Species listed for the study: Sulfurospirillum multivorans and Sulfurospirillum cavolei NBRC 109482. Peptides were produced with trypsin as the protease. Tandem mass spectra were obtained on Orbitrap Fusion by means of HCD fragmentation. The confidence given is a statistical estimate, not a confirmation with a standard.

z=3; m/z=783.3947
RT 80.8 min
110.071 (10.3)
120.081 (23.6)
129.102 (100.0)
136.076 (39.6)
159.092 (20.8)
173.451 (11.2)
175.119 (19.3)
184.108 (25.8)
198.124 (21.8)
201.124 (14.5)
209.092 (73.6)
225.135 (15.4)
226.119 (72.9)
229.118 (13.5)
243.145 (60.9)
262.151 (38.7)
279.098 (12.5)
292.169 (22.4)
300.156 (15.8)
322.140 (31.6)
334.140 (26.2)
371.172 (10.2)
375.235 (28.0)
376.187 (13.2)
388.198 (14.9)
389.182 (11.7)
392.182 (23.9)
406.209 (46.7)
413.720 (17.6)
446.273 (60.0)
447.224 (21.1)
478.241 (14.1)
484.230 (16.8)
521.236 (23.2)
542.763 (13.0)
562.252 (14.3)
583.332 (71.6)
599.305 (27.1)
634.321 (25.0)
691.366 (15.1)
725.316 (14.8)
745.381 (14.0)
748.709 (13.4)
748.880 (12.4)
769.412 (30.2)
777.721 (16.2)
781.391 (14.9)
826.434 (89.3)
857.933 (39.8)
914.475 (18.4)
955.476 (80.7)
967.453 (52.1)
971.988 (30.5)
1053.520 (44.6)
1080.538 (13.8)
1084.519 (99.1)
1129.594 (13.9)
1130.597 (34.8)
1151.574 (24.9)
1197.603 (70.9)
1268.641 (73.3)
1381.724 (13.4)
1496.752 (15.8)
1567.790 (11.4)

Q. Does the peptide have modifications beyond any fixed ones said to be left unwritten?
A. No modification to report.

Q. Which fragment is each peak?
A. 175.119 [y(1)]; 262.151 [y(2)]; 375.235 [y(3)]; 446.273 [y(4)]; 583.332 [y(5)]; 292.169 [y(5)(2+)]; 769.412 [y(6)]; 826.434 [y(7)]; 413.720 [y(7)(2+)]; 955.476 [y(8)]; 478.241 [y(8)(2+)]; 1084.519 [y(9)]; 542.763 [y(9)(2+)]; 1197.603 [y(10)]; 599.305 [y(10)(2+)]; 1268.641 [y(11)]; 1381.724 [y(12)]; 691.366 [y(12)(2+)]; 1496.752 [y(13)]; 748.880 [y(13)(2+)]; 1567.790 [y(14)]; 857.933 [y(15)(2+)]; 914.475 [y(16)(2+)]; 971.988 [y(17)(2+)]; 1053.520 [y(18)(2+)]; 745.381 [y(19)(3+)]; 243.145 [b(2)]; 406.209 [b(3)]; 521.236 [b(4)]; 634.321 [b(5)]; 781.391 [b(6)]; 967.453 [b(8)]; 484.230 [b(8)(2+)]; 1080.538 [b(9)]; 1151.574 [b(10)]; 225.135 [b(2)-H2O]; 226.119 [b(2)-NH3]; 388.198 [b(3)-H2O]; 389.182 [b(3)-NH3]; 777.721 [prec-NH3(3+)]; 201.124 [int(IS)]; 229.118 [int(DL)]; 279.098 [int(YD)]; 300.156 [int(ADI)]; 334.140 [int(FAD)]; 376.187 [int(DLF)]; 392.182 [int(YDL)]; 447.224 [int(DLFA)]; 110.071 [Imm-H]; 120.081 [Imm-F]; 136.076 [Imm-Y]; 159.092 [Imm-W]

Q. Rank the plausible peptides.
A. NKYDLFADIALEEGWHAISR
Conf.: confident